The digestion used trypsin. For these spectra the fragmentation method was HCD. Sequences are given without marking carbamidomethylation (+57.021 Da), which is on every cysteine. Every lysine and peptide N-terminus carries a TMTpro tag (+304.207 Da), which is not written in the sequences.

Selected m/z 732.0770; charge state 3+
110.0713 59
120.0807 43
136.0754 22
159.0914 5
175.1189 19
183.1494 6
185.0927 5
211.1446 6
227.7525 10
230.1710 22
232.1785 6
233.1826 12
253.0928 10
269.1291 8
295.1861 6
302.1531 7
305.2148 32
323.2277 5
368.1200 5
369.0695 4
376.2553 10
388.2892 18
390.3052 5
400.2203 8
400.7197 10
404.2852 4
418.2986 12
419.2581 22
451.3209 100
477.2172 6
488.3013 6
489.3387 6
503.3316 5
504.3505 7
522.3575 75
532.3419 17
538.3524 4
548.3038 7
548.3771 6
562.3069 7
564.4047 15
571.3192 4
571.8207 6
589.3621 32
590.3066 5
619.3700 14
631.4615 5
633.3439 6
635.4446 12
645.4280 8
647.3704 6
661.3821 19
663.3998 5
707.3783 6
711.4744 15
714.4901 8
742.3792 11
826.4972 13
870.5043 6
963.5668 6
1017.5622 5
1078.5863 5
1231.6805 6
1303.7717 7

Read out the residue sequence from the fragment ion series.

The 3+ precursor ion, m/z 732.0770, has neutral mass 2193.209 Da.

y ions read from the C-terminal end; the starting point is water plus a proton (19.018):
y1 451.3209: +432.3031 = K(+304.21)
y2 564.4047: +113.0838 = L/I
y3 711.4744: +147.0697 = F
y4 826.4972: +115.0228 = D
y5 963.5668: +137.0696 = H
y6 1078.5863: +115.0195 = D
Last y ion to MH+: 1115.63 = a gap (residues unknown)

Reading the b ions from the N-terminus, with a proton (1.007) as the start:
b1 419.2581: +418.2508 = N with the terminal +304.21
b2 532.3419: +113.0838 = L/I
b3 589.3621: +57.0202 = G
b? 870.5043: +281.1422 = a gap (residues unknown)
b? 1017.5622: +147.0579 = F

b 1017.5622 plus y 1078.5863 differs from the neutral mass plus two protons by 99.08 = V

Combined: NLG[281.1422 Da]FVDHDFLK. These steps give only the mass of each gap. Leu and Ile weigh the same, so both are written L.

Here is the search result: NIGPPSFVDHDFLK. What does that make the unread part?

281.1422 = PPS (calculated 281.138)
The peptide's calculated mass is 2193.208 Da.

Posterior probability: 99%
Identified fragments: y1 (451.3209); y2 (564.4047); y3 (711.4744); y4 (826.4972); y5 (963.5668); y6 (1078.5863); b1 (419.2581); b2 (532.3419); b3 (589.3621); b6 (870.5043); b7 (1017.5622); b11++ (742.3792); a2 (504.3505); internal PS (185.0927); internal DH (253.0928); internal DHD (368.1200); imm. H (110.0713); imm. F (120.0807); tag ion (305.2148)